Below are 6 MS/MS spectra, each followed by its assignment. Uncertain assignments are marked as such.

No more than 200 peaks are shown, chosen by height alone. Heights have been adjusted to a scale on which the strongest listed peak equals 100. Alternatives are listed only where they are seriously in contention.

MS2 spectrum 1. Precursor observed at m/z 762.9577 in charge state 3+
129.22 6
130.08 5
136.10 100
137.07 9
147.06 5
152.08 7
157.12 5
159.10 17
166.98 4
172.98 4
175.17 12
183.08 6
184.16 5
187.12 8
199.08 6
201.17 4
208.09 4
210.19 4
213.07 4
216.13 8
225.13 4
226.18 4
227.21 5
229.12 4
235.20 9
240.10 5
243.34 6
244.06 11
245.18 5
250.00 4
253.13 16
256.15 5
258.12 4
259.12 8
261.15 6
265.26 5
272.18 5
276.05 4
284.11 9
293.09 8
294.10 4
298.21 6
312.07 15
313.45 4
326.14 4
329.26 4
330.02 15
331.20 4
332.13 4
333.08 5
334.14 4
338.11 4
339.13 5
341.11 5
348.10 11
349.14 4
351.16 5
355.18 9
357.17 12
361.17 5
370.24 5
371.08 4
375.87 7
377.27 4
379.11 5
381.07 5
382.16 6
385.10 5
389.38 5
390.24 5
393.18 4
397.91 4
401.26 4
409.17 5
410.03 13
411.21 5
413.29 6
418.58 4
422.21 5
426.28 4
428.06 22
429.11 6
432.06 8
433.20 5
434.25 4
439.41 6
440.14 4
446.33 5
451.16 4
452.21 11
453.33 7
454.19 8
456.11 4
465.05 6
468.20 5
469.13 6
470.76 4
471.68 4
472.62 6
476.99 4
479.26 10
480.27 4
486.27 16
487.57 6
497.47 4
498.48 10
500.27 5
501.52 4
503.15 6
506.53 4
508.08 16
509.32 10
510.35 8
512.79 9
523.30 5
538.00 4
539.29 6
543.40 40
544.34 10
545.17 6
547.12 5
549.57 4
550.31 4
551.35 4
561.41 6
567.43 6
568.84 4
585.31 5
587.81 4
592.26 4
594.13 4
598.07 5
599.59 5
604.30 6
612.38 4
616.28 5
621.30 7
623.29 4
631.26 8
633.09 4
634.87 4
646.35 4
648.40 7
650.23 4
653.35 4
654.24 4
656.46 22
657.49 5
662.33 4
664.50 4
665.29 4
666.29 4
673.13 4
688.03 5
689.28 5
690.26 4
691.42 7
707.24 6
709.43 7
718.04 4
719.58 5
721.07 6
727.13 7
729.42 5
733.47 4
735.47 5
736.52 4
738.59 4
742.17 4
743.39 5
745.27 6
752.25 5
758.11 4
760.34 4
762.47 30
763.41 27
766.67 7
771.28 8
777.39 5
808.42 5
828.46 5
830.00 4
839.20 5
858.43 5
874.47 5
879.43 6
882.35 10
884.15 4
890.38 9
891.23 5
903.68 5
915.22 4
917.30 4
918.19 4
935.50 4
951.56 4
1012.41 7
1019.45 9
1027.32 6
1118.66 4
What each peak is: 159.10 a2, 175.17 y1, 187.12 b2, 357.17 b4-H3PO4, 454.19 b5-H3PO4, 486.27 y4, 498.48 y9++, 543.40 y5, 544.34 y5 13C, 656.46 y6, 657.49 y6 13C, 828.46 y8, 882.35 b9
Candidate: SVST(ph)PSDAGS(ph)QDS(ph)GDLGPLTR
Confidence: very weak
Close rivals: SVST(ph)PS(ph)DAGSQDS(ph)GDLGPLTR (very weak); SVS(ph)TPSDAGS(ph)QDS(ph)GDLGPLTR (very weak); SVS(ph)TPS(ph)DAGSQDS(ph)GDLGPLTR (very weak)

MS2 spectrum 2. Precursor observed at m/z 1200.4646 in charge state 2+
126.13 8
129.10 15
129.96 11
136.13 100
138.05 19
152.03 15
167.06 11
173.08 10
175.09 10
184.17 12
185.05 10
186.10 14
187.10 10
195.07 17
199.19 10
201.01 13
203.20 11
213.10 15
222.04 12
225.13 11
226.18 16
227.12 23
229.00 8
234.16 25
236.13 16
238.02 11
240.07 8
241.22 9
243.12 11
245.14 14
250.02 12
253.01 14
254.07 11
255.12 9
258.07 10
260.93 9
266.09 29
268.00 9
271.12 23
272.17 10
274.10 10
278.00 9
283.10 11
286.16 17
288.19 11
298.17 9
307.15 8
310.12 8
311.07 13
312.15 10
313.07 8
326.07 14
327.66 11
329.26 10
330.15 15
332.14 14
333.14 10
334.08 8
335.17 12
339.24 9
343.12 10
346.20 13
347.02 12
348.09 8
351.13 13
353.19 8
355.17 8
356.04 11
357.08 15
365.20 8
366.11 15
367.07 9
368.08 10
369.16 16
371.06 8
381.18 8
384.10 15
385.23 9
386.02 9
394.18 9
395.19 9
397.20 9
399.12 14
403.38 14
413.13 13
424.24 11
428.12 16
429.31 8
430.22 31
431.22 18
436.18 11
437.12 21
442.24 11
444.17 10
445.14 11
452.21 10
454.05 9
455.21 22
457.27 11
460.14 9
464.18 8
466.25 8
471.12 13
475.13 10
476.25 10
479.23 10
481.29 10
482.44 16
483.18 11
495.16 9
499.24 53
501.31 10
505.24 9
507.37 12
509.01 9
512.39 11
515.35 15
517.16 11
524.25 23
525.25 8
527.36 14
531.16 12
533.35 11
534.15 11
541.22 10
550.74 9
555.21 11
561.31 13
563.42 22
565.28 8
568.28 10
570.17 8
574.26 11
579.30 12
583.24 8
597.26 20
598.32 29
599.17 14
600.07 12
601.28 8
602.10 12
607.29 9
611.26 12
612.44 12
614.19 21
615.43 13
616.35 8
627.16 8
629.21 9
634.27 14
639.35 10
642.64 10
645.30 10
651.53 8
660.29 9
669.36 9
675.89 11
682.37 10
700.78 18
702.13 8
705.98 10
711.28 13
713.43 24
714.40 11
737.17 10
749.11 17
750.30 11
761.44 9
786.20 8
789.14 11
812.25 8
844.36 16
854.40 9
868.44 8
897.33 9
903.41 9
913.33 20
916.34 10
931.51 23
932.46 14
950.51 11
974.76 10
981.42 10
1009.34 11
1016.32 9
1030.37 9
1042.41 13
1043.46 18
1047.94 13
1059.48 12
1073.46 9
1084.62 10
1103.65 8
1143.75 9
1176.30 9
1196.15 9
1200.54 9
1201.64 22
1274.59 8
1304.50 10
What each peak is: 184.17 b2-H2O, 234.16 y2, 271.12 b3-H3PO4, 351.13 b3-H2O, 369.16 b3, 384.10 b4-H3PO4, 430.22 y4, 464.18 b4-H2O, 499.24 b5-H3PO4 or y5-H3PO4, 597.26 y5 or b5, 598.32 y6-H3PO4, 599.17 y6-H3PO4 13C, 614.19 b6-H3PO4, 702.13 y13-H3PO4++, 713.43 y7-H3PO4, 714.40 y7-H3PO4 13C, 844.36 y8-H3PO4, 931.51 y9-H3PO4 or b9-H3PO4, 1059.48 y10-H3PO4
Candidate: SNS(ph)LDDSTEDVQSMDVS(ph)PVSK
Confidence: weak
Close rivals: SNSLDDS(ph)TEDVQSMDVS(ph)PVSK (very weak); SNSLDDST(ph)EDVQSMDVS(ph)PVSK (very weak); S(ph)NSLDDSTEDVQSMDVS(ph)PVSK (very weak)

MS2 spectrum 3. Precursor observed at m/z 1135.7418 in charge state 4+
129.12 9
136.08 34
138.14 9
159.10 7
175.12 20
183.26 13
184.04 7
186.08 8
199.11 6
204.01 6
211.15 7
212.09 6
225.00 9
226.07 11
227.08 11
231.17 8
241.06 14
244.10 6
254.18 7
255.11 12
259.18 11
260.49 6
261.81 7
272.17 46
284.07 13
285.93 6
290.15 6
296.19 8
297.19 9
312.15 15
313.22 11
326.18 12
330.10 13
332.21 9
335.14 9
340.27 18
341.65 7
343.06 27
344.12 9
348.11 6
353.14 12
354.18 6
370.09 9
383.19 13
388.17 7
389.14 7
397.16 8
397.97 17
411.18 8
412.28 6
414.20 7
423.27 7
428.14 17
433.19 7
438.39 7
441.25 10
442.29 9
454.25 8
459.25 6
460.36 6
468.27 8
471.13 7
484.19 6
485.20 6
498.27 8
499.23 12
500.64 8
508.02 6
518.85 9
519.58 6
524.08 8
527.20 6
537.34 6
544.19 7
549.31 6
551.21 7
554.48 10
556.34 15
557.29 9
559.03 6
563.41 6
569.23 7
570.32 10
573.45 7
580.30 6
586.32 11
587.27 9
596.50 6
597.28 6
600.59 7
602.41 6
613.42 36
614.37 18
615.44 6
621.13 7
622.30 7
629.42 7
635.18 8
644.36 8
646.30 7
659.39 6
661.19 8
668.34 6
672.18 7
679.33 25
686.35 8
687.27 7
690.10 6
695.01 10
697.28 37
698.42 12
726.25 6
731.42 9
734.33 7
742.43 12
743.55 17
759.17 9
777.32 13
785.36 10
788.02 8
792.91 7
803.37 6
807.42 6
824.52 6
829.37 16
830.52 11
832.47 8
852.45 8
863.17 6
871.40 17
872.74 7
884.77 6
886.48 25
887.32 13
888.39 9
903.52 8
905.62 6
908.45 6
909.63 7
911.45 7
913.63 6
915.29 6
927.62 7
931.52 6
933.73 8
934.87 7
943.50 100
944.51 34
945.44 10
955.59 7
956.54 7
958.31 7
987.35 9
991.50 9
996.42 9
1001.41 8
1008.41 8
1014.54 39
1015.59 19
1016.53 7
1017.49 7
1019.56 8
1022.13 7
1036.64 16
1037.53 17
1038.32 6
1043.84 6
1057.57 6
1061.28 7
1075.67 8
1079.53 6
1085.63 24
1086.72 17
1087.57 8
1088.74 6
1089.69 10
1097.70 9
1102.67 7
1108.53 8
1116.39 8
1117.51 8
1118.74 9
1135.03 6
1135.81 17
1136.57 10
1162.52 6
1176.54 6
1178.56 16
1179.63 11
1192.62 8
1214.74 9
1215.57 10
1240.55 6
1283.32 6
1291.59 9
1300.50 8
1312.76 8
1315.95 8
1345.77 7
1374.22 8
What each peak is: -
Candidate: no reliable match

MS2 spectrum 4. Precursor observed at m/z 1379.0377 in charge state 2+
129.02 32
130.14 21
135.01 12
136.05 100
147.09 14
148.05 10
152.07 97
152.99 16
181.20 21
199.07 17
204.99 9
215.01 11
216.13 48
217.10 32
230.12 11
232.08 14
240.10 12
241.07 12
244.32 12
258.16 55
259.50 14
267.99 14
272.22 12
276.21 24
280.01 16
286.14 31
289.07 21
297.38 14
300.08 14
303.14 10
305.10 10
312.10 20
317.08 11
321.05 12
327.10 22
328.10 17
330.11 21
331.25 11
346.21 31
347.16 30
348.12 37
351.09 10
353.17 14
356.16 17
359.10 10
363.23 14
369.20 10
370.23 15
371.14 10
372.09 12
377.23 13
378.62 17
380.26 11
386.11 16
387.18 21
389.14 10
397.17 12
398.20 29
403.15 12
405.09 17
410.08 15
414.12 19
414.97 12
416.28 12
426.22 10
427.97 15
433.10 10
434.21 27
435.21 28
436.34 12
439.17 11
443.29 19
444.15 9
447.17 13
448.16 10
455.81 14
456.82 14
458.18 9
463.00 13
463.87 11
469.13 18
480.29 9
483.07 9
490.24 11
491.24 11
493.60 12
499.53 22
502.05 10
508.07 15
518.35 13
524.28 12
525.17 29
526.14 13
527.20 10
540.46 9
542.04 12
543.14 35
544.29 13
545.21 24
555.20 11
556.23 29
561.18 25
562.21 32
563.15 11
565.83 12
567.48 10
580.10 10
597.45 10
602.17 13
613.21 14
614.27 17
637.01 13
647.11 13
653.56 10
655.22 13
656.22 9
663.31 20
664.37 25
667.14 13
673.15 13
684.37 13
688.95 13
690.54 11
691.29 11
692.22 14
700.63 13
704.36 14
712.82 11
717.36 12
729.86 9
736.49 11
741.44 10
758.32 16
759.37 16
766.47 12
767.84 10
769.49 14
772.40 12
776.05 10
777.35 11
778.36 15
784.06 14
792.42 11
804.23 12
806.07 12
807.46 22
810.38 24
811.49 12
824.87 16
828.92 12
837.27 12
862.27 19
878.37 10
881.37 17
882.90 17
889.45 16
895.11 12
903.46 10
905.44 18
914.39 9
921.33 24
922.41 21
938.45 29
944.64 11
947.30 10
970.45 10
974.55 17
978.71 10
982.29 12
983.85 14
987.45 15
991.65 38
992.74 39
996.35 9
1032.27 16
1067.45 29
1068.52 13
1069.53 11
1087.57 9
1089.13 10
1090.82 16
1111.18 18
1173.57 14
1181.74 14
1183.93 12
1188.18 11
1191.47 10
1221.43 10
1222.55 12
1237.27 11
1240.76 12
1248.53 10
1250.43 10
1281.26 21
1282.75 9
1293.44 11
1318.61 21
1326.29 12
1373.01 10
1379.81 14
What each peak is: -
Candidate: no confident match

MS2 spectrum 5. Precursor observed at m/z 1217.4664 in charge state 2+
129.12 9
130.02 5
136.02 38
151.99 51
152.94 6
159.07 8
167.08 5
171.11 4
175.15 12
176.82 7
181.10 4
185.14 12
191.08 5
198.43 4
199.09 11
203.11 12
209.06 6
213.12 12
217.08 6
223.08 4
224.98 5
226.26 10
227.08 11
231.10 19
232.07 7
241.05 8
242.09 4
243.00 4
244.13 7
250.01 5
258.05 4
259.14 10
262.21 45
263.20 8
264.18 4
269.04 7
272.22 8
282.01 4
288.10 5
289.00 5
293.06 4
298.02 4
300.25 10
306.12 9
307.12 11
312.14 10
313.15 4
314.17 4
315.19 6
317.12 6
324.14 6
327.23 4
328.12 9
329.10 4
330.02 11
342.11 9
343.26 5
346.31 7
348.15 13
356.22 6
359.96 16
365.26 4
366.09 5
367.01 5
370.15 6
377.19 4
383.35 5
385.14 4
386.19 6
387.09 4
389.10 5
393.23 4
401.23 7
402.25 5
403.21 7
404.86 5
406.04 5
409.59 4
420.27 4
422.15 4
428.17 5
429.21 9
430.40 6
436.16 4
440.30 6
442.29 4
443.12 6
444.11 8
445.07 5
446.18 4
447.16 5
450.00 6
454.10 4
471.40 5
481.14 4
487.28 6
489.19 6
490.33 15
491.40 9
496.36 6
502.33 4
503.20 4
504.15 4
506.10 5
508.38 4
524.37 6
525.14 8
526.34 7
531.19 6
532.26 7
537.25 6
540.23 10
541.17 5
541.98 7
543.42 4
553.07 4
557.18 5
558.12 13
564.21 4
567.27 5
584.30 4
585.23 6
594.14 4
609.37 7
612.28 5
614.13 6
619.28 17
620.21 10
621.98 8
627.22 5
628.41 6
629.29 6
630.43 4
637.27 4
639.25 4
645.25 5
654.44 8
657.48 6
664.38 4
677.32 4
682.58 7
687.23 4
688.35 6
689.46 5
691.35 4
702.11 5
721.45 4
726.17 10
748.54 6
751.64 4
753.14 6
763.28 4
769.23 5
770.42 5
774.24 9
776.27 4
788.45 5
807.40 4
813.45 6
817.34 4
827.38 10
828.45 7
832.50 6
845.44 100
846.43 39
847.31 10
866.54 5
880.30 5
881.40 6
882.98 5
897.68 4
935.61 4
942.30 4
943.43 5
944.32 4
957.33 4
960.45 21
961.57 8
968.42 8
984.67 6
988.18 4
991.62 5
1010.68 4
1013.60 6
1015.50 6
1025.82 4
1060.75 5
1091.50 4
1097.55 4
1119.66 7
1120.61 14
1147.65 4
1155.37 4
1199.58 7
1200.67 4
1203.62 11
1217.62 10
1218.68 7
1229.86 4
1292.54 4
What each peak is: 175.15 y1, 203.11 a2, 213.12 b2-H2O, 231.10 b2, 244.13 y2-H2O, 262.21 y2, 342.11 b3-H2O, 377.19 y3, 489.19 b4, 490.33 y4, 619.28 y5, 677.32 a6, 687.23 b6-H2O, 827.38 y7-H2O, 845.44 y7, 846.43 y7 13C, 943.43 y8-NH3, 960.45 y8, 961.57 y8 13C, 1203.62 y11
Candidate: TEEESETES(ph)EGSVDPEELDSR
Confidence: weak
Close rivals: TEEES(ph)ETESEGSVDPEELDSR (very weak); TEEESET(ph)ESEGSVDPEELDSR (very weak); TEEESETESEGS(ph)VDPEELDSR (very weak)

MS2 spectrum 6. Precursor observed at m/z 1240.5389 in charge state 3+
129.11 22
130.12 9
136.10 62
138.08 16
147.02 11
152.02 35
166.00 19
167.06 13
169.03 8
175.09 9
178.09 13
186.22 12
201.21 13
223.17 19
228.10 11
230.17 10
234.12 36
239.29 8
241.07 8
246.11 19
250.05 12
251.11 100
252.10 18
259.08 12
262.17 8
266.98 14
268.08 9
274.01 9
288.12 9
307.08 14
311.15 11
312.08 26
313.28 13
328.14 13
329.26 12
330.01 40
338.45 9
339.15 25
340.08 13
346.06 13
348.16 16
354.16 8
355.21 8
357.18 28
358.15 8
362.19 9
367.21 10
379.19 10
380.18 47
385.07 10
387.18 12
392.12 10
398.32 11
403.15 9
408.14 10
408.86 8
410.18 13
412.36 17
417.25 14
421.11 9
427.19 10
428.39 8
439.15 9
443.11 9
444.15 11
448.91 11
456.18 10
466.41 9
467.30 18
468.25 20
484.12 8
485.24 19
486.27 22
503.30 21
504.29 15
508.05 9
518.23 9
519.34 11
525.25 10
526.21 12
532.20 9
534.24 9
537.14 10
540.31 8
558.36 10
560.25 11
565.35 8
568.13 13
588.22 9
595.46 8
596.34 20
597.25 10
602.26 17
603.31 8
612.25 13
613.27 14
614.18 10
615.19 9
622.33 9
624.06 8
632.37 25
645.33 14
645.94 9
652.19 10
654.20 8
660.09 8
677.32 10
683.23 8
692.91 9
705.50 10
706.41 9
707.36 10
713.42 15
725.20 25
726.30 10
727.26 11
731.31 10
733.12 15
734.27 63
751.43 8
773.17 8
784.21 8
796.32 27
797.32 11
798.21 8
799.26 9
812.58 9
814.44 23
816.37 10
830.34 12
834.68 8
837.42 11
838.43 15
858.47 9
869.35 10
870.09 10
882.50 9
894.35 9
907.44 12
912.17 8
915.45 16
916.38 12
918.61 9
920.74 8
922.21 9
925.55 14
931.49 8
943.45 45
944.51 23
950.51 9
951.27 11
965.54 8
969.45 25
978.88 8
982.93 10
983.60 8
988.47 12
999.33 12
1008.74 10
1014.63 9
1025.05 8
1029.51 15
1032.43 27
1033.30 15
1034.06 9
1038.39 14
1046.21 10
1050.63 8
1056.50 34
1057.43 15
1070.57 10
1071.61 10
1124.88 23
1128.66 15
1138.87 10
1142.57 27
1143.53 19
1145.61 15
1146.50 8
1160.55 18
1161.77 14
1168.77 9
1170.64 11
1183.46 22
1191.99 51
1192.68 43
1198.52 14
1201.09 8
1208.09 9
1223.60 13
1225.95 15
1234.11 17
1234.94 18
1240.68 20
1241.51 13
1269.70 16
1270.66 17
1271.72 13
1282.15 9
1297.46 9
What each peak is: -
Candidate: none found

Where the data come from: The sample is from Mus musculus. Spectra from Orbitrap Fusion Lumos. Fragment masses are of low resolution, good to about 0.5 m/z.